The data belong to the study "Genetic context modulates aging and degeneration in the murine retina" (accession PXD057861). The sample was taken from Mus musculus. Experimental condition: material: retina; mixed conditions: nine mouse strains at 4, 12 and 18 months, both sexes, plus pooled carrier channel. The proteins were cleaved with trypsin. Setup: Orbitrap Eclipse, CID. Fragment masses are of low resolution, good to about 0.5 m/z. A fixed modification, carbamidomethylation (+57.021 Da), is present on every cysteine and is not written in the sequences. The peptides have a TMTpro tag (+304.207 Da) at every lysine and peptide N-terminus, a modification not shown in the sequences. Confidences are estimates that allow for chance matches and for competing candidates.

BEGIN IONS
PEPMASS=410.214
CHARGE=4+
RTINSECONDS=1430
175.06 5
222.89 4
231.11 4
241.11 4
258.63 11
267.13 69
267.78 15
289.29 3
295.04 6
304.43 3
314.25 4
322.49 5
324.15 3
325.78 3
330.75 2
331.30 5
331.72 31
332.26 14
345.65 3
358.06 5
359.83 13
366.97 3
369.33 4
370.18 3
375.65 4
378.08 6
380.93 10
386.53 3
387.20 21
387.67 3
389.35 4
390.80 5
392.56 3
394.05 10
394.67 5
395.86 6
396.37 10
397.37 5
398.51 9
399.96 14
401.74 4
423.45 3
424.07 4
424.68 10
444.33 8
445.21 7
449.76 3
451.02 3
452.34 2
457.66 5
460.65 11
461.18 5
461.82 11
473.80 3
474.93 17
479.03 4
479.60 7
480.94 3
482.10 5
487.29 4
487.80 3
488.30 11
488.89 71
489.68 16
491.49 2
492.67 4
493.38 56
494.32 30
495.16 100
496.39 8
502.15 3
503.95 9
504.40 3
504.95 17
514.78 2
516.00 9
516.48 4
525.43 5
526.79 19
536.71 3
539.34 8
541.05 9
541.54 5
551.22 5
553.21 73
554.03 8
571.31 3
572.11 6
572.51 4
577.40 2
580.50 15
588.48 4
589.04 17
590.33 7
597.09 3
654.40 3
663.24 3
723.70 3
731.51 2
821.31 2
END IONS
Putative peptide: RQEEEEAMRR
Conf.: secure, 99%
Not ruled out: none
Modifications: only the fixed ones
Calculated mass: 1636.8276 Da
Share of listed intensity explained: 30%
Bond coverage: 7 of 9
Protein: YTH domain-containing family protein 3 (Ythdf3, Q8BYK6)
Observed mass: 1636.827 Da
Assignments: 175.06 y1 +R; 331.30 y2 +R; 267.13 y4 2+ +AM; 331.72 y5 2+ +E; 396.37 y6 2+ +E; 460.65 y7 2+ +E; 359.83 b3 2+ +RQE; 553.21 b6 2+ +EEE; 589.04 b7 2+ +A; 488.89 b5 2+ or b9 3+